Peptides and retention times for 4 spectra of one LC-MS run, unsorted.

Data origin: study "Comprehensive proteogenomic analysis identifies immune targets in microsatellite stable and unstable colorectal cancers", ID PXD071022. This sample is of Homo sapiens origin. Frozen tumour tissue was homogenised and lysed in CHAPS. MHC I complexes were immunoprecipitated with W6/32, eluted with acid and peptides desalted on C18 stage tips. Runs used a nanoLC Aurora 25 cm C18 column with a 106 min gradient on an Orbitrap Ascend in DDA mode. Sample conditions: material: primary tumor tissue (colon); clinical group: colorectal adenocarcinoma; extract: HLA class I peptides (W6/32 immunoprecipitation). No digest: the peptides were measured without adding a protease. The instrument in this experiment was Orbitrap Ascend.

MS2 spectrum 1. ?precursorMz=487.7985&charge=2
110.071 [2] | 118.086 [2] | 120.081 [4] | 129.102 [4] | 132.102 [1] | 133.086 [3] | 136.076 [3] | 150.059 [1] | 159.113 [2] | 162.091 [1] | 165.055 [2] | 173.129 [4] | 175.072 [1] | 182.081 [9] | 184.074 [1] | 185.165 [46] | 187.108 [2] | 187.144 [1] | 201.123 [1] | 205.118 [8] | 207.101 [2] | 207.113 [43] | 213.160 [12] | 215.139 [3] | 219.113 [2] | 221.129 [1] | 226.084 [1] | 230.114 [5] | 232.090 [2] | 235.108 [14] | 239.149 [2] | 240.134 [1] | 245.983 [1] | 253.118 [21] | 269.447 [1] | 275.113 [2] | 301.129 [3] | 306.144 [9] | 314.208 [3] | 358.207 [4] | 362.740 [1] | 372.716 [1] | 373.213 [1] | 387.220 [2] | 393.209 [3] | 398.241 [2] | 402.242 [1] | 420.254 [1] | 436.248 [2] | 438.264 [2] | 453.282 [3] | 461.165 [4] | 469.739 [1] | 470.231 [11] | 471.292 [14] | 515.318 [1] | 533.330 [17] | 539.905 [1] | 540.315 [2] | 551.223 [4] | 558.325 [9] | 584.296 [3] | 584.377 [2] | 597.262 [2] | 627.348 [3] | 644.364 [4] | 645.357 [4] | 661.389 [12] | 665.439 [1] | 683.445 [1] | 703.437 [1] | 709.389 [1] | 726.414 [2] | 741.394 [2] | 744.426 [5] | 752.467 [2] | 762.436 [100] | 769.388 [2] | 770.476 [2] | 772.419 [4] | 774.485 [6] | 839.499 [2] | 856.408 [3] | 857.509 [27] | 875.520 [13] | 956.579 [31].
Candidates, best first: {"VLTQKLSSV": "secure"}
Marked peaks: {"118.09": "y1", "173.13": "internal LS-CO", "175.07": "internal SS", "185.17": "a2", "187.11": "y2-H2O", "187.14": "internal LT-CO", "201.12": "internal LS", "205.12": "y2", "213.16": "b2", "215.14": "internal LT", "230.11": "internal TQ", "314.21": "b3", "358.21": "internal TQK", "372.72": "y7-H2O(2+)", "387.22": "y4-H2O", "420.25": "b8-H2O(2+)", "438.26": "y8(2+)", "471.29": "internal LTQK", "515.32": "y5-H2O", "533.33": "y5", "644.36": "y6-NH3", "661.39": "y6", "665.44": "b6-H2O", "683.45": "b6", "744.43": "y7-H2O", "752.47": "b7-H2O", "762.44": "y7", "770.48": "b7", "839.50": "b8-H2O", "857.51": "b8", "875.52": "y8"}
RT: 49.1 min

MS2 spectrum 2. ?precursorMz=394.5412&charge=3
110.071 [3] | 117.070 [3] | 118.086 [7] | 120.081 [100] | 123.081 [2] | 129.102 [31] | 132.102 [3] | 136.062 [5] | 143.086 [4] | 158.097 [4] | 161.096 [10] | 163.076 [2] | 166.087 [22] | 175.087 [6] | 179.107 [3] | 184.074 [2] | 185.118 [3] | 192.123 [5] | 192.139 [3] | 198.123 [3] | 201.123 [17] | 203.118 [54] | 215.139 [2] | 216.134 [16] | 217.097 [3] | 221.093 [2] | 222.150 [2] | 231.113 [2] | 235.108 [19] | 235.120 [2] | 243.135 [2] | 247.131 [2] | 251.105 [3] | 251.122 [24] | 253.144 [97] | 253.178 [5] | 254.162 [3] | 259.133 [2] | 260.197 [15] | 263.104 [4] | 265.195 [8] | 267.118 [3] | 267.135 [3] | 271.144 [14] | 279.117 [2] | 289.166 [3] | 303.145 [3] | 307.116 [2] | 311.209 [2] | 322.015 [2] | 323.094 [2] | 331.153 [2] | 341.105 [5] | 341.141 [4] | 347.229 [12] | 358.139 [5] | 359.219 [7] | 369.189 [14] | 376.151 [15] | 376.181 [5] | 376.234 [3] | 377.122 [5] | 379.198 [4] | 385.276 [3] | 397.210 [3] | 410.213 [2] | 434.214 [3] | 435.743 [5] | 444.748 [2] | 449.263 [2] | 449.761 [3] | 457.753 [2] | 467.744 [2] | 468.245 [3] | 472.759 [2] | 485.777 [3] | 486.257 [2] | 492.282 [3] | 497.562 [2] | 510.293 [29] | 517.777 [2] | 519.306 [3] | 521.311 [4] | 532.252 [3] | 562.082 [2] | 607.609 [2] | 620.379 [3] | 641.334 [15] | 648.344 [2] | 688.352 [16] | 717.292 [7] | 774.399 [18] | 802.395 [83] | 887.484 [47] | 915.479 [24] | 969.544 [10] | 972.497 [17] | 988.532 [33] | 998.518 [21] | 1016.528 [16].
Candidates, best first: {"RPDYRNITF": "secure"}
Marked peaks: {"120.08": "Imm-F", "166.09": "y1", "254.16": "b2", "267.14": "y2", "369.19": "b3", "376.15": "internal PDY", "434.21": "internal YRN", "532.25": "b4", "688.35": "b5", "774.40": "a6", "802.40": "b6", "887.48": "a7", "915.48": "b7", "988.53": "a8", "998.52": "b8-H2O", "1016.53": "b8"}
RT: 64.6 min

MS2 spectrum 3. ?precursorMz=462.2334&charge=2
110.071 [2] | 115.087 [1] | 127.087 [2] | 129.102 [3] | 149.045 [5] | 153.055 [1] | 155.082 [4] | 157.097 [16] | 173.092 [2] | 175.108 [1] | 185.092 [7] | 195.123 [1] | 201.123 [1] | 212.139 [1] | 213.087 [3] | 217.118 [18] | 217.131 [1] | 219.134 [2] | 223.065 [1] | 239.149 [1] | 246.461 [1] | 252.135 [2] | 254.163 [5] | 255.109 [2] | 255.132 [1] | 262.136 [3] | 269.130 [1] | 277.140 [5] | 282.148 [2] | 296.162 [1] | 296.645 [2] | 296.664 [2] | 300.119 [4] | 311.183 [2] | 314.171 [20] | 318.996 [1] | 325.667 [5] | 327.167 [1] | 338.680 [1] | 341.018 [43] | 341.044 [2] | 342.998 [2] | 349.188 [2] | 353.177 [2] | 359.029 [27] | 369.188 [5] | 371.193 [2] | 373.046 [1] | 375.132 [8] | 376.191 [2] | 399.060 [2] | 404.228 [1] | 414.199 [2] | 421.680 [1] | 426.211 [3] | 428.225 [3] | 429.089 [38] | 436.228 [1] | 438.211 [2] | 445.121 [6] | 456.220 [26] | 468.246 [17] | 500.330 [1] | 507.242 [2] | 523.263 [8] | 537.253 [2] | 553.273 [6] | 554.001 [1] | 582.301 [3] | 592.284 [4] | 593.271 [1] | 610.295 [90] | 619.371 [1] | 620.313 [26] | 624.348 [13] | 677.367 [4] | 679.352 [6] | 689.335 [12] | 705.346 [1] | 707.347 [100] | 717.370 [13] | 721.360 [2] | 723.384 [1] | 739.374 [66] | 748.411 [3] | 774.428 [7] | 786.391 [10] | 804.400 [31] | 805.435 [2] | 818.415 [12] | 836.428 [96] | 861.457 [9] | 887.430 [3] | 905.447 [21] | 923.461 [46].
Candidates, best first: {"SPDRPGPPT": "secure"}
Marked peaks: {"127.09": "internal PG-CO", "155.08": "internal PG", "157.10": "a2", "185.09": "b2", "213.09": "internal PD", "217.12": "y2", "252.14": "internal PGP", "254.16": "internal RP", "277.14": "b5(2+)", "296.16": "y3-H2O", "296.65": "b6-H2O(2+)", "300.12": "b3", "311.18": "internal RPG", "314.17": "y3", "349.19": "internal PGPP", "369.19": "internal PDR", "371.19": "y4", "426.21": "internal DRPG", "428.23": "a4", "438.21": "b4-H2O", "456.22": "b4", "468.25": "y5", "523.26": "internal PDRPG", "553.27": "b5", "582.30": "a6", "592.28": "b6-H2O", "593.27": "b6-NH3", "610.30": "b6", "620.31": "internal PDRPGP", "624.35": "y6", "679.35": "a7", "689.34": "b7-H2O", "707.35": "b7", "721.36": "y7-H2O", "739.37": "y7", "786.39": "b8-H2O", "804.40": "b8", "818.42": "y8-H2O", "836.43": "y8", "923.46": "prec"}
RT: 22.7 min

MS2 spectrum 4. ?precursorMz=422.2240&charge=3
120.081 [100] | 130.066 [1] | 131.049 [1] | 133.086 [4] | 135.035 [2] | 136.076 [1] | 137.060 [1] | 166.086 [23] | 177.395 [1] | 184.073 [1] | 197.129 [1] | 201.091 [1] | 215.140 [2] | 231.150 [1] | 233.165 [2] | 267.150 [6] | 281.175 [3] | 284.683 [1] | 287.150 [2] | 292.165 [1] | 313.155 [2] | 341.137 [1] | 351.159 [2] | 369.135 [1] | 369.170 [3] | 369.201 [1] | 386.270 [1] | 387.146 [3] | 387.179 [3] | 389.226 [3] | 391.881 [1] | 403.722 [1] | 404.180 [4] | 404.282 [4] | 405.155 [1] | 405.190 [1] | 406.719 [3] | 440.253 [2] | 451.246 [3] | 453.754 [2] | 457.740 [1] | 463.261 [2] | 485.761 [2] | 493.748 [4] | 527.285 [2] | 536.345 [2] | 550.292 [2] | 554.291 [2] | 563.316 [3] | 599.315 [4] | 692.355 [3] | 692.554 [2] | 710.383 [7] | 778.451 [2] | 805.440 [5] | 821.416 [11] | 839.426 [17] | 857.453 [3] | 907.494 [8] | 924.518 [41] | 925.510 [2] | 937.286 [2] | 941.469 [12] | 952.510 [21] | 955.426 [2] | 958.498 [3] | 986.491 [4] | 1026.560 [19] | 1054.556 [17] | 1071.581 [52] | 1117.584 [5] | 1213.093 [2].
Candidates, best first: {"FFRMKELFF": "secure"}
Marked peaks: {"120.08": "Imm-F", "166.09": "y1", "267.15": "a2", "313.16": "y2", "451.25": "b3", "485.76": "y7(2+)", "550.29": "b8(2+)", "563.32": "internal FRMK", "710.38": "b5", "821.42": "b6-H2O", "839.43": "b6", "924.52": "a7", "952.51": "b7", "1117.58": "y8"}
RT: 113.2 min